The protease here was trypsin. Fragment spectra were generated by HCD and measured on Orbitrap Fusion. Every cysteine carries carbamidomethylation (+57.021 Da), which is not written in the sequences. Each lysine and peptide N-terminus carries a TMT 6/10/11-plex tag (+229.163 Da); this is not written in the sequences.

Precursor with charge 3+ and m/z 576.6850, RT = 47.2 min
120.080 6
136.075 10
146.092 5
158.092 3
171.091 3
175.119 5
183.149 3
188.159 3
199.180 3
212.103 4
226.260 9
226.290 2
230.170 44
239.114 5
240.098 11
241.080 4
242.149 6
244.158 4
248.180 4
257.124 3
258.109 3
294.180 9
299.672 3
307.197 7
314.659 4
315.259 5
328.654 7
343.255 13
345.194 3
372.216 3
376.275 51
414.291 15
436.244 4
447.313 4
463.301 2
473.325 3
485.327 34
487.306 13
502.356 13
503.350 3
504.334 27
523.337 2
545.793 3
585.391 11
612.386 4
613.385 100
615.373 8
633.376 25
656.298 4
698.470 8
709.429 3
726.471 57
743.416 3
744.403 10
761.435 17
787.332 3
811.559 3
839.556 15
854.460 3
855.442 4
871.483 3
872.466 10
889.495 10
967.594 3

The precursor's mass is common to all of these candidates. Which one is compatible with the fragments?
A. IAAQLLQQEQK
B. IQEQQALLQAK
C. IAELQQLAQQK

Option A: IAAQLLQQEQK. Matched b and y ions: 11 for A, 3 for B and 4 for C.

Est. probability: 99%
Annotation: 230.170 (cleaved tag), 240.098 (int(QE-H2O)), 242.149 (int(QL)), 244.158 (y2-NH3(2+)), 257.124 (int(QQ)), 258.109 (int(QE)), 315.259 (a1), 343.255 (b1), 372.216 (y4-H2O(2+)), 376.275 (y1), 414.291 (b2), 436.244 (y5-H2O(2+)), 485.327 (b3), 487.306 (y2-NH3), 504.334 (y2), 585.391 (a4), 613.385 (b4), 633.376 (y3), 726.471 (b5), 744.403 (y4-NH3), 761.435 (y4), 811.559 (a6), 839.556 (b6), 871.483 (y5-H2O), 872.466 (y5-NH3), 889.495 (y5)